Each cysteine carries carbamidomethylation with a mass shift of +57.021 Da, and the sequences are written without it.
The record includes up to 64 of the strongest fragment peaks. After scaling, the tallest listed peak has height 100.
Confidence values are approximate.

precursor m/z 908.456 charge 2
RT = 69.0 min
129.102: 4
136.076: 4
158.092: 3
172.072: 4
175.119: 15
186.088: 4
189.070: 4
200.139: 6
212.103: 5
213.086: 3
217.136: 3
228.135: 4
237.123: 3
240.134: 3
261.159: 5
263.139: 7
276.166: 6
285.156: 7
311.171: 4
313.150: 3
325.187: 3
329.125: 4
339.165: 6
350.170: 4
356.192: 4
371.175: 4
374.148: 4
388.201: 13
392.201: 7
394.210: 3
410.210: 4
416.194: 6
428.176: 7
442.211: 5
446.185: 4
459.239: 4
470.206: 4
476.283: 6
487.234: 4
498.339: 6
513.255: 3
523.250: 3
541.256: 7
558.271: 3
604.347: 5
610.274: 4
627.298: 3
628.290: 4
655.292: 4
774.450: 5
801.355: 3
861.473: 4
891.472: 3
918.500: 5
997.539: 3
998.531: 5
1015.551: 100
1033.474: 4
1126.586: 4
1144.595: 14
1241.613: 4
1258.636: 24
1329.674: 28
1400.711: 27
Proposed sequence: MGNIAANEPGSGIQSITR [99%]
Theoretical neutral mass: 1814.8945 Da; Matched intensity: 70%; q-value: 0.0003; Neutral mass: 1814.897 Da; Order not fixed by the main ion series: M1-G2, N3-I4, G12-Q14, S15-I16
Peak identities: 1015.551 [y10], 1329.674 [y13], 1400.711 [y14], 1258.636 [y12], 175.119 [y1], 1144.595 [y11], 388.201 [a4], 285.156 [internal GNI], 276.166 [y2], 416.194 [b4], 200.139 [internal NI-CO], 476.283 [y4], 998.531 [y10-NH3], 774.450 [y7], 918.500 [y9], 470.206 [b5-NH3], 1126.586 [y11-H2O], 186.088 [internal AN], 1241.613 [y12-NH3], 487.234 [b5], 228.135 [internal NI], 356.192 [internal GNIA], 861.473 [y8], 189.070 [b2], 172.072 [internal GN], 459.239 [a5], 655.292 [b7-NH3], 558.271 [b6], 158.092 [y1-NH3], 997.539 [y10-H2O], 801.355 [b8]

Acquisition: Recorded for this sample: organism: human gut metagenome; material: feces. The sample was digested using trypsin. The instrument used was Q Exactive HF.